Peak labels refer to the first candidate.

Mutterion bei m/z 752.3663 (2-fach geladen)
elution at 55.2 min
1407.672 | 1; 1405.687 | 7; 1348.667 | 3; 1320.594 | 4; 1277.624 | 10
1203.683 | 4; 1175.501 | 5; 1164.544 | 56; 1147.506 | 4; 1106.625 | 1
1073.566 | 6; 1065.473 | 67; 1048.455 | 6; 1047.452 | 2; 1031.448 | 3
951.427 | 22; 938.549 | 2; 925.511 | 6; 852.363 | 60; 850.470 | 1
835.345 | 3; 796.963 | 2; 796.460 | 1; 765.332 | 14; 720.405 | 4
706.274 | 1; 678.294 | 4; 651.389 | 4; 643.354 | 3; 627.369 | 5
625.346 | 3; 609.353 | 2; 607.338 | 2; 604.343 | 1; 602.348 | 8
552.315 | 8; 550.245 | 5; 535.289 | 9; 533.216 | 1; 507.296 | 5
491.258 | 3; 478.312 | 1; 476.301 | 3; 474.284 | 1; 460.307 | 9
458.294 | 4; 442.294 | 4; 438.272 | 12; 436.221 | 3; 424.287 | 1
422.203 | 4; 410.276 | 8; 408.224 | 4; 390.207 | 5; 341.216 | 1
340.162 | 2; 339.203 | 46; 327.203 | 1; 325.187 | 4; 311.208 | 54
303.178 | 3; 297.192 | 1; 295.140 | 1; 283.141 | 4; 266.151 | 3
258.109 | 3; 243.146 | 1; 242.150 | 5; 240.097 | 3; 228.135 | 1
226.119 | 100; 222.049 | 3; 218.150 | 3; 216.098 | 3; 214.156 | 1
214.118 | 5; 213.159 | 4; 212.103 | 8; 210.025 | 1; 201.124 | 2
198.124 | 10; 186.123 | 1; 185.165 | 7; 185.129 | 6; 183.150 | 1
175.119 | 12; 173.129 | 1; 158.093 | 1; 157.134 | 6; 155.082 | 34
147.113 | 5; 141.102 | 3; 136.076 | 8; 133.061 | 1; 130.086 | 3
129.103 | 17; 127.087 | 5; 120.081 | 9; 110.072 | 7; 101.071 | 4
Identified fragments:
| m/z | ion |
|---|---|
| 101.071 | immonium Q |
| 127.087 | a2 |
| 155.082 | b2 |
| 157.134 | int. AI-CO |
| 158.093 | y1-NH3 |
| 175.119 | y1 |
| 185.129 | int. AI |
| 185.165 | int. IV-CO |
| 186.123 | int. VN-CO |
| 198.124 | a3 |
| 213.159 | int. IV |
| 214.118 | int. VN |
| 216.098 | int. SQ |
| 226.119 | b3 |
| 242.150 | int. GAI |
| 303.178 | y2 |
| 311.208 | a4 |
| 327.203 | int. IVN |
| 339.203 | b4 |
| 341.216 | int. GAIV |
| 390.207 | y3 |
| 410.276 | a5 |
| 438.272 | b5 |
| 533.216 | y4-NH3 |
| 535.289 | b6-NH3 |
| 550.245 | y4 |
| 552.315 | b6 |
| 651.389 | b7 |
| 678.294 | y5 |
| 720.405 | b8-H2O |
| 765.332 | y6 |
| 835.345 | y7-NH3 |
| 852.363 | y7 |
| 951.427 | y8 |
| 1048.455 | y9-NH3 |
| 1065.473 | y9 |
| 1164.544 | y10 |
| 1277.624 | y11 |
| 1348.667 | y12 |
| 1405.687 | y13 |
Peptide: PGAIVNVSSQC[Carbamidomethyl]SQR at M+1
Confidence in the match: 0.90
Other contenders: n/a
Modified residues: carbamidomethylation on C11 | Chemical formula: C60H103N21O22S | Calculated monoisotopic mass: 1501.7307 Da | Matched intensity: 75% | Backbone bonds with an ion: 13 of 13 | Source protein: L-xylulose reductase (DCXR, Q7Z4W1) | Precursor neutral mass: 1502.718 Da (M+1 peak) | Order not shown by the fragments: none

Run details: Sampled organism(s): Homo sapiens. MS2 fragmentation method: HCD.